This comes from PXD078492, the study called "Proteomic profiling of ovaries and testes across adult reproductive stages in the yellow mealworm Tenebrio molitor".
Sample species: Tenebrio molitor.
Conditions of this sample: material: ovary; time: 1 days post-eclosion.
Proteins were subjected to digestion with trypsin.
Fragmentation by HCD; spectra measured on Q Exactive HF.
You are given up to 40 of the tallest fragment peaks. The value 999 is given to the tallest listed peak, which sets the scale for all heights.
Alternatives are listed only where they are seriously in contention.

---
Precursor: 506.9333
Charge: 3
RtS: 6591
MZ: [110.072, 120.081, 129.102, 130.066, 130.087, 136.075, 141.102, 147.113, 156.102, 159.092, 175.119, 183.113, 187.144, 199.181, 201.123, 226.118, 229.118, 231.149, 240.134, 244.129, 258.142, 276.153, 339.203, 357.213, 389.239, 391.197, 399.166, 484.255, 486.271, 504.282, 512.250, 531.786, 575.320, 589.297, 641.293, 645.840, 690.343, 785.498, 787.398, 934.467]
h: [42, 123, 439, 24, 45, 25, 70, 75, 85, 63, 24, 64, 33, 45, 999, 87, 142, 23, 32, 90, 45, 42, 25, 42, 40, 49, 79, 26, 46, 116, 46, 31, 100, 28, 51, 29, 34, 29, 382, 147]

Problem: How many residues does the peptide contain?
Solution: Residue count: 12.

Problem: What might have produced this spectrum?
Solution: DILDKFPDWLEK [very high]

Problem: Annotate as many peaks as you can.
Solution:
  201.123 a2
  129.102 y1-H2O
  787.398 y6
  934.467 y7
  229.118 b2
  120.081 F immonium
  504.282 internal-LDKF
  575.320 y4
  244.129 internal-DK
  399.166 internal-PDW
  147.113 y1
  159.092 W immonium
  641.293 internal-PDWLE
  391.197 internal-DKF
  512.250 internal-PDWL
  258.142 y2-H2O
  130.087 y1-NH3
  357.213 internal-LDK
  276.153 y2
  389.239 y3
  690.343 y5
  531.786 y8(2+)
  645.840 y10(2+)
  589.297 y9(2+)
  130.066 y2-NH3(2+)

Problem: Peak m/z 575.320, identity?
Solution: m/z 575.320, ion y4, the last 4 residues (WLEK), charge 1+.

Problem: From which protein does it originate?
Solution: Peroxin-19 (GEV33_005277, A0A8J6HMT7), residues 180 to 191.